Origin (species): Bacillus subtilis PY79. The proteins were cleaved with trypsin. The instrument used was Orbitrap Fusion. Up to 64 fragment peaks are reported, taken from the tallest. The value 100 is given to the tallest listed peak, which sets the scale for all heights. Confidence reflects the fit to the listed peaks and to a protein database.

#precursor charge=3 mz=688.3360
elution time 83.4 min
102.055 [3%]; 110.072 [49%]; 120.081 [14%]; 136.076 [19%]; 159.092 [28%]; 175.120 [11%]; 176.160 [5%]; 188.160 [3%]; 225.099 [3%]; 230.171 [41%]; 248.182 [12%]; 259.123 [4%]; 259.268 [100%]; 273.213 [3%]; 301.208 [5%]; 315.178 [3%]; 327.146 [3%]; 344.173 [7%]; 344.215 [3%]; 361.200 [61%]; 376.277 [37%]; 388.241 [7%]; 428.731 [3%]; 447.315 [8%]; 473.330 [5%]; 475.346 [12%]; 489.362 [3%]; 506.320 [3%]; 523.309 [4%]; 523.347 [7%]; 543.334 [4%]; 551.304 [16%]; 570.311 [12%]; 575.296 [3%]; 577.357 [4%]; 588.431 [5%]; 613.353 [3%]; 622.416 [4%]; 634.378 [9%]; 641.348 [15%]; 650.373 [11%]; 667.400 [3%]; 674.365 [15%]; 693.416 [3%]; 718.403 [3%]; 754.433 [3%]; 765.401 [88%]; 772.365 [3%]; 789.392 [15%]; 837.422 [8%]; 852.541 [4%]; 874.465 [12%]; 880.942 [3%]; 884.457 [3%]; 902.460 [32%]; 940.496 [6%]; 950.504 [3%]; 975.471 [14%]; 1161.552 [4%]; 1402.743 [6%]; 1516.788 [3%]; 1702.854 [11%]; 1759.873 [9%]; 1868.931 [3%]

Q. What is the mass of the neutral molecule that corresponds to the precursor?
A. In daltons, 2061.986, from (m/z − 1.00728) × 3.

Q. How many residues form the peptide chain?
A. 14 residues long.

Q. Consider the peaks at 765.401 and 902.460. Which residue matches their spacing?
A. Gap 137.059: histidine (H), residue mass 137.059.

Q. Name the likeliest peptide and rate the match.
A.
1. [TMT6plex]-ASYVDHWWN[Deamidated]VVDWR (prob. 99%)

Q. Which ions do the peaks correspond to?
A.
175.12 → y1
361.20 → y2
575.30 → y4
674.37 → y5
789.39 → y6
975.47 → y7
1161.55 → y8
301.21 → b1
388.24 → b2
551.30 → b3
650.37 → b4
765.40 → b5
902.46 → b6
344.17 → y2-NH3
772.37 → y6-NH3
884.46 → b6-H2O
273.21 → a1
523.31 → a3
874.47 → a6
110.07 → immonium H
136.08 → immonium Y
159.09 → immonium W
230.17 → tag ion

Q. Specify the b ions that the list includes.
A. b1, b2, b3, b4, b5 and b6.

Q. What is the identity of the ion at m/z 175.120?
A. Assignment for m/z 175.120: y1, i.e. the last residue (R), charge 1+.

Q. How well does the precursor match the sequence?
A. Error in ppm: -1.9 (calculated m/z 688.3373).

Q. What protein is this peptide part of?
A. Probable superoxide dismutase [Fe] (sodF, O35023), residues 251 to 264.